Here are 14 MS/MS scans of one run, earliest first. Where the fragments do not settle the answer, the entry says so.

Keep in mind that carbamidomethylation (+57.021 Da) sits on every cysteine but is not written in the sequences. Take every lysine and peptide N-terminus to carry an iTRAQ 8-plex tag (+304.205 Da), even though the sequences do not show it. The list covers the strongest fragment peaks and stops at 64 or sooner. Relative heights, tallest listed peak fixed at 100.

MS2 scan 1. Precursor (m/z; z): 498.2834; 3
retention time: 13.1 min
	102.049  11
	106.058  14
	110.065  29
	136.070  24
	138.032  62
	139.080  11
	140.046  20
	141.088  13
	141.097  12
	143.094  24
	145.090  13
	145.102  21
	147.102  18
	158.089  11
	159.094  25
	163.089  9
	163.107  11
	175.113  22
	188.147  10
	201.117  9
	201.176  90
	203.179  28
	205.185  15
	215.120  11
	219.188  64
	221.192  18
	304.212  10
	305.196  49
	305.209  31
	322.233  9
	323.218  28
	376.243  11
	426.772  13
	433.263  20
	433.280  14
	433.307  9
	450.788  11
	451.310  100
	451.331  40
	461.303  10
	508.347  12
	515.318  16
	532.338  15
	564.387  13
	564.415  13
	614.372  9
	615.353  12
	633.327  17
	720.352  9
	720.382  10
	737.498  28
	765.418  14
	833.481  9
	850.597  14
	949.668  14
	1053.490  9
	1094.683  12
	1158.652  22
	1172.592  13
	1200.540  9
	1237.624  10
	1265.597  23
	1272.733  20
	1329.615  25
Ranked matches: no reliable match

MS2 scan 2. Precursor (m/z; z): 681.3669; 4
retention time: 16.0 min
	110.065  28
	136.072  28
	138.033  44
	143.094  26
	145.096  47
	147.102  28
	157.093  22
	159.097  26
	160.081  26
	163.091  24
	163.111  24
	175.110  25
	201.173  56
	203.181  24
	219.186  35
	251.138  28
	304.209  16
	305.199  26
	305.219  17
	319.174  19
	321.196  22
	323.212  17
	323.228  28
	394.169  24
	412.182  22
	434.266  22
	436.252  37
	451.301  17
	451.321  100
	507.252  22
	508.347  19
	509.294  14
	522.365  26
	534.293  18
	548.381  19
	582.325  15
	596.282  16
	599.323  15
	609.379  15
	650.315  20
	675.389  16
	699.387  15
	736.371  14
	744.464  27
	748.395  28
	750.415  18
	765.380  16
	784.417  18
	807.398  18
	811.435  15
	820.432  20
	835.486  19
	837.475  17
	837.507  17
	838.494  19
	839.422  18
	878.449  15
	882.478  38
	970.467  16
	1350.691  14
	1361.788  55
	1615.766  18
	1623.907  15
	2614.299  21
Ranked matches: no confident match

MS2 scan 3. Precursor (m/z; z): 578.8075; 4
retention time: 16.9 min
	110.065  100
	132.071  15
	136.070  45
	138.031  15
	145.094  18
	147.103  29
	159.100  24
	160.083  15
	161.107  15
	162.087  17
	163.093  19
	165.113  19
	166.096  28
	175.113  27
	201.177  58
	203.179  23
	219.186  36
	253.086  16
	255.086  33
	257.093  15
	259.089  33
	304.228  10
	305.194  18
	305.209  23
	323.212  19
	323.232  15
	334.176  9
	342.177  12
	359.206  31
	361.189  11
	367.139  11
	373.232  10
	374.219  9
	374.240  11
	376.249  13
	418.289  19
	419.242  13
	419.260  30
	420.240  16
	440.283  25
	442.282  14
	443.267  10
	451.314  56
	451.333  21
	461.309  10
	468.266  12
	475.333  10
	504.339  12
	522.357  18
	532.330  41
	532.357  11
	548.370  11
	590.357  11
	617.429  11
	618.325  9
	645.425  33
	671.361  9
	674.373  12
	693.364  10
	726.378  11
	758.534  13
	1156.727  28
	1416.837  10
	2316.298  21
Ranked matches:
- IRGNQGM(+15.99)SM(+15.99)QYTSAK (confidence 60%)
- INQDTDRDFFM(+15.99)SAK (confidence 10%)
More than one peptide fits the precursor and some of the fragments.
Assignments (first sequence):
	110.065  100 <none>
	132.071  15 <none>
	136.070  45 <none>
	138.031  15 <none>
	145.094  18 <none>
	147.103  29 <none>
	159.100  24 <none>
	160.083  15 <none>
	161.107  15 <none>
	162.087  17 <none>
	163.093  19 <none>
	165.113  19 <none>
	166.096  28 <none>
	175.113  27 <none>
	201.177  58 <none>
	203.179  23 <none>
	219.186  36 <none>
	253.086  16 <none>
	255.086  33 <none>
	257.093  15 <none>
	259.089  33 <none>
	304.228  10 <none>
	305.194  18 <y3++>
	305.209  23 <whole tag>
	323.212  19 <none>
	323.232  15 <none>
	334.176  9 <none>
	342.177  12 <none>
	359.206  31 <none>
	361.189  11 <none>
	367.139  11 <none>
	373.232  10 <b4++>
	374.219  9 <none>
	374.240  11 <none>
	376.249  13 <none>
	418.289  19 <b1>
	419.242  13 <none>
	419.260  30 <none>
	420.240  16 <none>
	440.283  25 <none>
	442.282  14 <none>
	443.267  10 <none>
	451.314  56 <y1>
	451.333  21 <none>
	461.309  10 <none>
	468.266  12 <none>
	475.333  10 <none>
	504.339  12 <y2-H2O>
	522.357  18 <y2>
	532.330  41 <none>
	532.357  11 <none>
	548.370  11 <none>
	590.357  11 <none>
	617.429  11 <none>
	618.325  9 <y8++>
	645.425  33 <none>
	671.361  9 <none>
	674.373  12 <none>
	693.364  10 <none>
	726.378  11 <none>
	758.534  13 <none>
	1156.727  28 <none>
	1416.837  10 <none>
	2316.298  21 <none>

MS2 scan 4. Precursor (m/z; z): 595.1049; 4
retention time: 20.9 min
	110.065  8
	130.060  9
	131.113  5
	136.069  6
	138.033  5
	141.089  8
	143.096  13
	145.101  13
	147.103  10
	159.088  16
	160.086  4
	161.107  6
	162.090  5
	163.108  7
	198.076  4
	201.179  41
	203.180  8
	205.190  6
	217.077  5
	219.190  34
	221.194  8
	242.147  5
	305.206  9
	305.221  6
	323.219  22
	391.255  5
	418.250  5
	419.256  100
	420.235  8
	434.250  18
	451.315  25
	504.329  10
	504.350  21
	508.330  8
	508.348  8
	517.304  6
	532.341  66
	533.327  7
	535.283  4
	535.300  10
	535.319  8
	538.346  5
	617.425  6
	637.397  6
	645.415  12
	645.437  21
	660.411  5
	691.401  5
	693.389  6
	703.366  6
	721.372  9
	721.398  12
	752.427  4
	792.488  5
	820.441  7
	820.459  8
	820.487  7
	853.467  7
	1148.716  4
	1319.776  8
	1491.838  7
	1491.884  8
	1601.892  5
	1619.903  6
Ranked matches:
- DISAEEREKM(+15.99)IK (confidence 20%)
- NLIPHSVAYSLIIHARIR (confidence 15%)
More than one peptide fits the precursor and some of the fragments.
Assignments (first sequence):
	110.065  8 <none>
	130.060  9 <none>
	131.113  5 <none>
	136.069  6 <none>
	138.033  5 <none>
	141.089  8 <none>
	143.096  13 <none>
	145.101  13 <none>
	147.103  10 <none>
	159.088  16 <none>
	160.086  4 <none>
	161.107  6 <none>
	162.090  5 <none>
	163.108  7 <none>
	198.076  4 <none>
	201.179  41 <none>
	203.180  8 <none>
	205.190  6 <none>
	217.077  5 <none>
	219.190  34 <none>
	221.194  8 <none>
	242.147  5 <none>
	305.206  9 <none>
	305.221  6 <none>
	323.219  22 <none>
	391.255  5 <none>
	418.250  5 <none>
	419.256  100 <none>
	420.235  8 <b1>
	434.250  18 <none>
	451.315  25 <y1>
	504.329  10 <none>
	504.350  21 <none>
	508.330  8 <none>
	508.348  8 <none>
	517.304  6 <none>
	532.341  66 <none>
	533.327  7 <b2>
	535.283  4 <none>
	535.300  10 <none>
	535.319  8 <none>
	538.346  5 <none>
	617.425  6 <none>
	637.397  6 <none>
	645.415  12 <none>
	645.437  21 <none>
	660.411  5 <none>
	691.401  5 <b4>
	693.389  6 <none>
	703.366  6 <none>
	721.372  9 <none>
	721.398  12 <none>
	752.427  4 <none>
	792.488  5 <none>
	820.441  7 <b5>
	820.459  8 <none>
	820.487  7 <none>
	853.467  7 <none>
	1148.716  4 <none>
	1319.776  8 <none>
	1491.838  7 <none>
	1491.884  8 <none>
	1601.892  5 <none>
	1619.903  6 <none>

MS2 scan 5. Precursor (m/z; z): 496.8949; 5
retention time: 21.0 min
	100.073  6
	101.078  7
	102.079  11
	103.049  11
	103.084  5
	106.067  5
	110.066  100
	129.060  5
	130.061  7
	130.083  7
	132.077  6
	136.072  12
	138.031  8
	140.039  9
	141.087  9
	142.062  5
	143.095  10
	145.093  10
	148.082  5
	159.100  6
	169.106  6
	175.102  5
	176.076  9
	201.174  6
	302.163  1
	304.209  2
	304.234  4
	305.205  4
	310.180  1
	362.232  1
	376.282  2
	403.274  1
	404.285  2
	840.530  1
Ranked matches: no confident match

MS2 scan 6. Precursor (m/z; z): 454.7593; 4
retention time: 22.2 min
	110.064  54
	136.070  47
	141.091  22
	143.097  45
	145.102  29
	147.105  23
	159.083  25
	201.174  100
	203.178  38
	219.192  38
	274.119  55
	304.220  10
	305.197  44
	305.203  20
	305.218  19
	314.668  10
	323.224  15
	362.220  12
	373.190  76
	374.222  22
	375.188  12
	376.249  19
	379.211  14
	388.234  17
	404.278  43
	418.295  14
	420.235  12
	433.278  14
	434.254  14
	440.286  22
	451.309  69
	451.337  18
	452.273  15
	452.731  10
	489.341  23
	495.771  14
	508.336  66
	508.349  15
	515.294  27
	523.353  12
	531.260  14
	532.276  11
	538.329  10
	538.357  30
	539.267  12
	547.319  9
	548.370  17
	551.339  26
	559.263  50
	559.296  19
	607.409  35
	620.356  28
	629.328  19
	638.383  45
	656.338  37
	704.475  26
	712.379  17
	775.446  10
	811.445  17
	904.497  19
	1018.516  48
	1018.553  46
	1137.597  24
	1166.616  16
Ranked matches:
- VFSHENFLSK (confidence 85%)
Assignments:
	110.064  54 <none>
	136.070  47 <none>
	141.091  22 <none>
	143.097  45 <none>
	145.102  29 <none>
	147.105  23 <none>
	159.083  25 <none>
	201.174  100 <none>
	203.178  38 <none>
	219.192  38 <none>
	274.119  55 <none>
	304.220  10 <none>
	305.197  44 <none>
	305.203  20 <none>
	305.218  19 <none>
	314.668  10 <none>
	323.224  15 <none>
	362.220  12 <none>
	373.190  76 <none>
	374.222  22 <none>
	375.188  12 <none>
	376.249  19 <none>
	379.211  14 <b4-H2O++>
	388.234  17 <none>
	404.278  43 <b1>
	418.295  14 <none>
	420.235  12 <none>
	433.278  14 <none>
	434.254  14 <none>
	440.286  22 <none>
	451.309  69 <y1>
	451.337  18 <none>
	452.273  15 <none>
	452.731  10 <none>
	489.341  23 <none>
	495.771  14 <none>
	508.336  66 <none>
	508.349  15 <none>
	515.294  27 <none>
	523.353  12 <a2>
	531.260  14 <none>
	532.276  11 <none>
	538.329  10 <none>
	538.357  30 <y2>
	539.267  12 <none>
	547.319  9 <none>
	548.370  17 <none>
	551.339  26 <b2>
	559.263  50 <none>
	559.296  19 <none>
	607.409  35 <none>
	620.356  28 <none>
	629.328  19 <none>
	638.383  45 <b3>
	656.338  37 <none>
	704.475  26 <none>
	712.379  17 <none>
	775.446  10 <b4>
	811.445  17 <none>
	904.497  19 <b5>
	1018.516  48 <b6>
	1018.553  46 <none>
	1137.597  24 <none>
	1166.616  16 <none>

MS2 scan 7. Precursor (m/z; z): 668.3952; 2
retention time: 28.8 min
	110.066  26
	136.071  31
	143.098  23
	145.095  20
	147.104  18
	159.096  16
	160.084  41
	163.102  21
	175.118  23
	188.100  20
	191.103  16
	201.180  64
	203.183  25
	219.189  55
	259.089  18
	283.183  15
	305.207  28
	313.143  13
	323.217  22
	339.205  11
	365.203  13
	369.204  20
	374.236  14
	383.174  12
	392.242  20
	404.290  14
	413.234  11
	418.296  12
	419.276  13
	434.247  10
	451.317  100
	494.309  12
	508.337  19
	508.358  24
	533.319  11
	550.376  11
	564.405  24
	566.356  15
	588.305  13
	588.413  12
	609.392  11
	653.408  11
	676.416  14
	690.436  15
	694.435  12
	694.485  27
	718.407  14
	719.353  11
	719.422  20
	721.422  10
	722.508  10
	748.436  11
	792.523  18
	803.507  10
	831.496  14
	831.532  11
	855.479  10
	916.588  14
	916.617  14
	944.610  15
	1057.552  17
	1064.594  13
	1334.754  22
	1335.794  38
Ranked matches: no confident match

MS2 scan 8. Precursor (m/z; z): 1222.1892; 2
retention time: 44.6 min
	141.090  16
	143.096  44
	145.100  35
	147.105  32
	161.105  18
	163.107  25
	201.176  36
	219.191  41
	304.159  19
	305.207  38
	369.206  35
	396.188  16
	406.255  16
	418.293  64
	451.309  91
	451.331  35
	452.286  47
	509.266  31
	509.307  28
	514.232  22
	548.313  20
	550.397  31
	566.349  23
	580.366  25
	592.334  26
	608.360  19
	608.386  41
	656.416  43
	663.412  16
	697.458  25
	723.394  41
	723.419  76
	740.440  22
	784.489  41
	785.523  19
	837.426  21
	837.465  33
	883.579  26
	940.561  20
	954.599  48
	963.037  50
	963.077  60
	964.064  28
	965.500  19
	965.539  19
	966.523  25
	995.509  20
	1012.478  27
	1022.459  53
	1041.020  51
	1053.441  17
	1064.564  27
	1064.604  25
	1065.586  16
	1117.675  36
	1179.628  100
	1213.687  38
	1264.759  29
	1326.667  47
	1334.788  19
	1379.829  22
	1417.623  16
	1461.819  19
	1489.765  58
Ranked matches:
- FGVDNQVDFYAVSFVK (confidence 99%)
Assignments:
	141.090  16 <none>
	143.096  44 <none>
	145.100  35 <none>
	147.105  32 <none>
	161.105  18 <none>
	163.107  25 <none>
	201.176  36 <none>
	219.191  41 <none>
	304.159  19 <none>
	305.207  38 <none>
	369.206  35 <none>
	396.188  16 <none>
	406.255  16 <none>
	418.293  64 <none>
	451.309  91 <none>
	451.331  35 <none>
	452.286  47 <b1>
	509.266  31 <none>
	509.307  28 <b2>
	514.232  22 <none>
	548.313  20 <none>
	550.397  31 <y2>
	566.349  23 <none>
	580.366  25 <a3>
	592.334  26 <none>
	608.360  19 <b3>
	608.386  41 <none>
	656.416  43 <none>
	663.412  16 <none>
	697.458  25 <y3>
	723.394  41 <b4>
	723.419  76 <none>
	740.440  22 <none>
	784.489  41 <y4>
	785.523  19 <none>
	837.426  21 <b5>
	837.465  33 <none>
	883.579  26 <none>
	940.561  20 <none>
	954.599  48 <y6>
	963.037  50 <none>
	963.077  60 <none>
	964.064  28 <none>
	965.500  19 <b6>
	965.539  19 <none>
	966.523  25 <none>
	995.509  20 <none>
	1012.478  27 <none>
	1022.459  53 <none>
	1041.020  51 <none>
	1053.441  17 <none>
	1064.564  27 <b7>
	1064.604  25 <none>
	1065.586  16 <none>
	1117.675  36 <y7>
	1179.628  100 <none>
	1213.687  38 <none>
	1264.759  29 <none>
	1326.667  47 <b9>
	1334.788  19 <none>
	1379.829  22 <none>
	1417.623  16 <none>
	1461.819  19 <y10-NH3>
	1489.765  58 <none>

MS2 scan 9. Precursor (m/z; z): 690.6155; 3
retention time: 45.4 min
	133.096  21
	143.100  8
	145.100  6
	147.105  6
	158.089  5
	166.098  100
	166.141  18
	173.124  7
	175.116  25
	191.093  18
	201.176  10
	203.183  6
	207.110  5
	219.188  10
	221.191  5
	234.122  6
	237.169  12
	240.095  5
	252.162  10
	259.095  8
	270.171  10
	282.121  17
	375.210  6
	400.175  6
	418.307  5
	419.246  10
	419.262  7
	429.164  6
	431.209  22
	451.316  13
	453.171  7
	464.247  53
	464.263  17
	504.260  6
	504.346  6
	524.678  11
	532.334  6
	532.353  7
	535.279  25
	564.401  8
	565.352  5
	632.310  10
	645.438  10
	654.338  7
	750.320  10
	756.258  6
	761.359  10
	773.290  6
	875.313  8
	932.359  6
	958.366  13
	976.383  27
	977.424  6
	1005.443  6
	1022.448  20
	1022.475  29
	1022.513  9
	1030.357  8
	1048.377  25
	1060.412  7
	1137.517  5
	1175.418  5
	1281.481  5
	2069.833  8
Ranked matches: unknown

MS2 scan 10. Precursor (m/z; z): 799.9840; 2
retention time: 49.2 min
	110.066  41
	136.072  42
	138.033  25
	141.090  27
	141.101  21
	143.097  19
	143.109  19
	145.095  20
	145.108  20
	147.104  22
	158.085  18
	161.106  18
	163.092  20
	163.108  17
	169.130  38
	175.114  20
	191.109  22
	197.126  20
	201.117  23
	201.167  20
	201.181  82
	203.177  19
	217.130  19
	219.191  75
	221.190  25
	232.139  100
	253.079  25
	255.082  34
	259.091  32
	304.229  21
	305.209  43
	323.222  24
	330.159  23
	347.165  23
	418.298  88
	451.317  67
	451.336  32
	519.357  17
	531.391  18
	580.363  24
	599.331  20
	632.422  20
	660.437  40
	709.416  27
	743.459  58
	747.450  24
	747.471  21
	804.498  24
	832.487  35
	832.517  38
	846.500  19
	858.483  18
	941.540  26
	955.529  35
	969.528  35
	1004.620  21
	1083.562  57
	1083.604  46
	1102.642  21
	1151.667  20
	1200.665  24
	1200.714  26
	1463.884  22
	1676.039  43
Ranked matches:
- ILEEVMEK (confidence 45%)
Assignments:
	110.066  41 <none>
	136.072  42 <none>
	138.033  25 <none>
	141.090  27 <none>
	141.101  21 <none>
	143.097  19 <none>
	143.109  19 <none>
	145.095  20 <none>
	145.108  20 <none>
	147.104  22 <none>
	158.085  18 <none>
	161.106  18 <none>
	163.092  20 <none>
	163.108  17 <none>
	169.130  38 <none>
	175.114  20 <none>
	191.109  22 <none>
	197.126  20 <none>
	201.117  23 <none>
	201.167  20 <none>
	201.181  82 <none>
	203.177  19 <none>
	217.130  19 <none>
	219.191  75 <none>
	221.190  25 <none>
	232.139  100 <none>
	253.079  25 <none>
	255.082  34 <none>
	259.091  32 <none>
	304.229  21 <none>
	305.209  43 <none>
	323.222  24 <none>
	330.159  23 <none>
	347.165  23 <none>
	418.298  88 <b1>
	451.317  67 <y1>
	451.336  32 <none>
	519.357  17 <none>
	531.391  18 <b2>
	580.363  24 <y2>
	599.331  20 <none>
	632.422  20 <a3>
	660.437  40 <b3>
	709.416  27 <none>
	743.459  58 <none>
	747.450  24 <none>
	747.471  21 <none>
	804.498  24 <none>
	832.487  35 <none>
	832.517  38 <none>
	846.500  19 <none>
	858.483  18 <none>
	941.540  26 <none>
	955.529  35 <none>
	969.528  35 <none>
	1004.620  21 <none>
	1083.562  57 <none>
	1083.604  46 <none>
	1102.642  21 <none>
	1151.667  20 <none>
	1200.665  24 <none>
	1200.714  26 <none>
	1463.884  22 <none>
	1676.039  43 <none>

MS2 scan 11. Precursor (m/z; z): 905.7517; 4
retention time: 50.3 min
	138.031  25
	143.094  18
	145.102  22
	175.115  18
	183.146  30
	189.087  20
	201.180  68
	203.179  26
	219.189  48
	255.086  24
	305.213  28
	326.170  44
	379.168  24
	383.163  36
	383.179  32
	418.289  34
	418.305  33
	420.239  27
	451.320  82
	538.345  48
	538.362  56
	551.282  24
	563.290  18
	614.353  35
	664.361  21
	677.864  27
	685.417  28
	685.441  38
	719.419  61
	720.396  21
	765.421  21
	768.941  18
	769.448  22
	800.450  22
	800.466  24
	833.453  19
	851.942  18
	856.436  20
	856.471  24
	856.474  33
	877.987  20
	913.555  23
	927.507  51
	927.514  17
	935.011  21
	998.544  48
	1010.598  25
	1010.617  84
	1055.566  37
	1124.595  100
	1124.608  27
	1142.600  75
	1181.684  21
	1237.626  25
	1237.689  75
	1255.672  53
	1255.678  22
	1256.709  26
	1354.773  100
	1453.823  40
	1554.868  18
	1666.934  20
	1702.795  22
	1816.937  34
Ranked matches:
- IWDHAAGSIVVTEAGGIVTDAAGNPLDFSK (confidence 99%)
Assignments:
	138.031  25 <none>
	143.094  18 <none>
	145.102  22 <none>
	175.115  18 <none>
	183.146  30 <none>
	189.087  20 <none>
	201.180  68 <none>
	203.179  26 <none>
	219.189  48 <none>
	255.086  24 <none>
	305.213  28 <whole tag>
	326.170  44 <none>
	379.168  24 <none>
	383.163  36 <none>
	383.179  32 <none>
	418.289  34 <b1>
	418.305  33 <none>
	420.239  27 <none>
	451.320  82 <y1>
	538.345  48 <y2>
	538.362  56 <none>
	551.282  24 <none>
	563.290  18 <none>
	614.353  35 <none>
	664.361  21 <none>
	677.864  27 <b10++>
	685.417  28 <y3>
	685.441  38 <none>
	719.419  61 <b3>
	720.396  21 <none>
	765.421  21 <none>
	768.941  18 <b12-H2O++>
	769.448  22 <b12-H2O++ isotope>
	800.450  22 <y4>
	800.466  24 <none>
	833.453  19 <b13-H2O++>
	851.942  18 <none>
	856.436  20 <none>
	856.471  24 <b4>
	856.474  33 <none>
	877.987  20 <b14++>
	913.555  23 <none>
	927.507  51 <b5>
	927.514  17 <none>
	935.011  21 <b16++>
	998.544  48 <b6>
	1010.598  25 <y6>
	1010.617  84 <none>
	1055.566  37 <b7>
	1124.595  100 <b8-H2O>
	1124.608  27 <y7>
	1142.600  75 <b8>
	1181.684  21 <none>
	1237.626  25 <none>
	1237.689  75 <b9-H2O>
	1255.672  53 <b9>
	1255.678  22 <none>
	1256.709  26 <none>
	1354.773  100 <b10>
	1453.823  40 <b11>
	1554.868  18 <b12>
	1666.934  20 <none>
	1702.795  22 <none>
	1816.937  34 <none>

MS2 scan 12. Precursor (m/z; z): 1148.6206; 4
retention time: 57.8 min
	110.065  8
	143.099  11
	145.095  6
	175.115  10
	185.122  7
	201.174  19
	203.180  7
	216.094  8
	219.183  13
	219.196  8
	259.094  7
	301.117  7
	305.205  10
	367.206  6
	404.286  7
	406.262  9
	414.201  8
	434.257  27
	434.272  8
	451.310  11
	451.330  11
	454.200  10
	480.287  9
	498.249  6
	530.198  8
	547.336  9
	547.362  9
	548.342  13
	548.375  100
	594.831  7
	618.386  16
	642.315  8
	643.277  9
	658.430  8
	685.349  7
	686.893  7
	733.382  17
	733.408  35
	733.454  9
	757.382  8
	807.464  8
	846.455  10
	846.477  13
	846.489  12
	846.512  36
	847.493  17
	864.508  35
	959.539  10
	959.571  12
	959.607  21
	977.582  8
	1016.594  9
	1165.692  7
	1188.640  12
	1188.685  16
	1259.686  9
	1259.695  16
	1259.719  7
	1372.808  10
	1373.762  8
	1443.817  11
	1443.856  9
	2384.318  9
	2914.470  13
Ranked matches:
- ELADLIGGDALALADLDNYHPEDGMILANTTSIGMQPK (confidence 90%)
Assignments:
	110.065  8 <none>
	143.099  11 <none>
	145.095  6 <none>
	175.115  10 <none>
	185.122  7 <none>
	201.174  19 <none>
	203.180  7 <none>
	216.094  8 <none>
	219.183  13 <none>
	219.196  8 <none>
	259.094  7 <none>
	301.117  7 <GGDA internal>
	305.205  10 <none>
	367.206  6 <none>
	404.286  7 <none>
	406.262  9 <a1>
	414.201  8 <none>
	434.257  27 <b1>
	434.272  8 <none>
	451.310  11 <y1>
	451.330  11 <none>
	454.200  10 <none>
	480.287  9 <none>
	498.249  6 <none>
	530.198  8 <DNYH internal>
	547.336  9 <b2>
	547.362  9 <none>
	548.342  13 <none>
	548.375  100 <y2>
	594.831  7 <none>
	618.386  16 <b3>
	642.315  8 <none>
	643.277  9 <PEDGMI internal>
	658.430  8 <none>
	685.349  7 <none>
	686.893  7 <none>
	733.382  17 <none>
	733.408  35 <b4>
	733.454  9 <none>
	757.382  8 <none>
	807.464  8 <y4>
	846.455  10 <none>
	846.477  13 <none>
	846.489  12 <b5>
	846.512  36 <none>
	847.493  17 <none>
	864.508  35 <y5>
	959.539  10 <none>
	959.571  12 <b6>
	959.607  21 <none>
	977.582  8 <y6>
	1016.594  9 <b7>
	1165.692  7 <none>
	1188.640  12 <b9>
	1188.685  16 <none>
	1259.686  9 <b10>
	1259.695  16 <none>
	1259.719  7 <none>
	1372.808  10 <none>
	1373.762  8 <none>
	1443.817  11 <b12>
	1443.856  9 <none>
	2384.318  9 <none>
	2914.470  13 <none>

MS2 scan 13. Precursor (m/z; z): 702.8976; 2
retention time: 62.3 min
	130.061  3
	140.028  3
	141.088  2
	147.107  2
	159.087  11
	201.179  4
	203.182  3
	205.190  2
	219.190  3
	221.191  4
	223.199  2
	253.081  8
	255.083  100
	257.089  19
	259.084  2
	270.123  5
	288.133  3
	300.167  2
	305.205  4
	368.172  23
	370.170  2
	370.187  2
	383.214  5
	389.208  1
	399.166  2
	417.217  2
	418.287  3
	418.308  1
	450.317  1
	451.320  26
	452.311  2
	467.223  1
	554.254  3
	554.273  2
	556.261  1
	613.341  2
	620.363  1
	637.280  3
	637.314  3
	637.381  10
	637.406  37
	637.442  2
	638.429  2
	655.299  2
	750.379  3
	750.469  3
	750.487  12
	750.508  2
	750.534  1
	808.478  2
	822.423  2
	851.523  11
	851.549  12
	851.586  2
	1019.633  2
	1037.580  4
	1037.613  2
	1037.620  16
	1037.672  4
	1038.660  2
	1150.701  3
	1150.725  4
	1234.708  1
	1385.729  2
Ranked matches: unidentified

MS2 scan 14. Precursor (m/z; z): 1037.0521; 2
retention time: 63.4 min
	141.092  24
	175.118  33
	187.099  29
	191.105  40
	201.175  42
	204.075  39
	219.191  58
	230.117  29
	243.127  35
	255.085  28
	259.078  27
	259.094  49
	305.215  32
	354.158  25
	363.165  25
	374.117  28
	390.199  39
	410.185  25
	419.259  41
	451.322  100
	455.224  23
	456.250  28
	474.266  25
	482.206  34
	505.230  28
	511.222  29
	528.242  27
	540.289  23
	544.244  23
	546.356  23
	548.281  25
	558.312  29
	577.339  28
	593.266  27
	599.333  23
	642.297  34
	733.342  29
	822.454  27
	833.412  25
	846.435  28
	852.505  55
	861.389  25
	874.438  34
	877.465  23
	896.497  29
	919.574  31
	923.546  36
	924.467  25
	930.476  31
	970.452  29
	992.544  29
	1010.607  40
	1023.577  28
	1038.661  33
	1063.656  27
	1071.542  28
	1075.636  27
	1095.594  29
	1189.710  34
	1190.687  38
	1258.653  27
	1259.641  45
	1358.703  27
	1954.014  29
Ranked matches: no reliable match

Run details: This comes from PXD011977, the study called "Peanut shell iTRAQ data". The analysed material came from Arachis hypogaea. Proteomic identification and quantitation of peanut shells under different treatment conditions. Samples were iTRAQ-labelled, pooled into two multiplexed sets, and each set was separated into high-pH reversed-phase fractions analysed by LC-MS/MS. Recorded for this sample: run type: fraction series; material: shell; extract: high-pH reversed-phase peptide fraction; itraq channels: mixed treatment conditions. Peptides were generated by digestion with trypsin. For these measurements the instrument was TripleTOF 5600.